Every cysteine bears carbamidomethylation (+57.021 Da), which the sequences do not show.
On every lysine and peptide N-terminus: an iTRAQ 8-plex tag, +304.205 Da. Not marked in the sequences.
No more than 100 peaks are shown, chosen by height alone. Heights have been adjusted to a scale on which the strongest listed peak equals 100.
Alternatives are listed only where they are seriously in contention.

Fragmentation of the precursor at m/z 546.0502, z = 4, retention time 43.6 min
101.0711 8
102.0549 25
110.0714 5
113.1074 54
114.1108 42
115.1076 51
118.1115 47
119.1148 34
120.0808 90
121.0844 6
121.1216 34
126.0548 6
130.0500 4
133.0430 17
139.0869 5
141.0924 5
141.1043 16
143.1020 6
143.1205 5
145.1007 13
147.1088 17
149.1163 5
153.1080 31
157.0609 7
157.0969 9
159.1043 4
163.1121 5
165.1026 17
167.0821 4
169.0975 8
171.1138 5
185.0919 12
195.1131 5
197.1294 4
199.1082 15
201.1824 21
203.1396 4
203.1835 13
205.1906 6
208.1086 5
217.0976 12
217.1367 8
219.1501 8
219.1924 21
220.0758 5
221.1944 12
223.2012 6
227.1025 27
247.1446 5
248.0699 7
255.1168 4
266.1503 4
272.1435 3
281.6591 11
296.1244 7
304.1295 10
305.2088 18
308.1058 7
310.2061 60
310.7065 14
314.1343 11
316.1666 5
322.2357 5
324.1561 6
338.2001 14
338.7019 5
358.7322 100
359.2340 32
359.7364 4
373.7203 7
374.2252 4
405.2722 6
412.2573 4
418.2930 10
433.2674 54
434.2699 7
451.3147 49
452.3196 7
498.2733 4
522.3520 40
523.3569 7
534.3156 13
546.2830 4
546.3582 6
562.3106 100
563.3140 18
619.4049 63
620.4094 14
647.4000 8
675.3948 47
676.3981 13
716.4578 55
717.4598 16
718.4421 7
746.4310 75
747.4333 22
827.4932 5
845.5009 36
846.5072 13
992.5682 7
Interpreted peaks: y1 +K = 451.3147, y2 +A = 522.3520, y3 +P = 619.4049, y3++ = 310.2061, y4 +P = 716.4578, y4++ = 358.7322, b1 +Q = 433.2674, b2 +E = 562.3106, b3 +L = 675.3948, b4 +A = 746.4310, b5 +V = 845.5009, b6 +F = 992.5682, b5-H2O = 827.4932, a1 = 405.2722, a2 = 534.3156, a3 = 647.4000, int. SP-CO = 157.0969, int. SP-H2O = 167.0821, int. PA = 169.0975, int. AV = 171.1138, int. SP = 185.0919, int. PP = 195.1131, int. PE-CO = 199.1082, int. VF-CO = 219.1501, int. CS-CO = 220.0758, int. PE = 227.1025, int. VF = 247.1446, int. CS = 248.0699, int. PPA = 266.1503, int. SPE-H2O = 296.1244, int. FC = 308.1058, int. SPE = 314.1343, int. PEP = 324.1561, Q immonium = 101.0711, E immonium = 102.0549, C(cam) immonium = 133.0430, intact tag = 305.2088, reporter = 113.1074, reporter = 114.1108, reporter = 115.1076, reporter = 118.1115, reporter = 119.1148, reporter = 121.1216, y3++ isotope = 310.7065, y4++ isotope = 359.2340, y4++ 2nd isotope = 359.7364, b1 isotope = 434.2699, y1 isotope = 452.3196, y2 isotope = 523.3569, b2 isotope = 563.3140, y3 isotope = 620.4094, b3 isotope = 676.3981, y4 isotope = 717.4598, b4 isotope = 747.4333, b5 isotope = 846.5072
Proposed sequence: QELAVFCSPEPPAK
Confidence in the match: 0.99
Modifications: only the fixed ones
Elemental formula: C84[13C]14H157N23[15N]2O28S
Precursor error: -2.0 ppm
Backbone bonds with an ion: 10 of 13
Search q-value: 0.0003
Precursor neutral mass: 2180.172 Da
Stretches of unproven order: C7-E10

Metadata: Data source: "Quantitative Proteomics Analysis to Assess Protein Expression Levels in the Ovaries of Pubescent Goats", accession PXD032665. Organism(s): Capra hircus. Sample conditions: strain: Anhui white goat; material: ovary; itraq mix: prepubertal and pubertal ovaries. Enzymatic digestion was performed using trypsin. What were the spectra measured on? Q Exactive HF.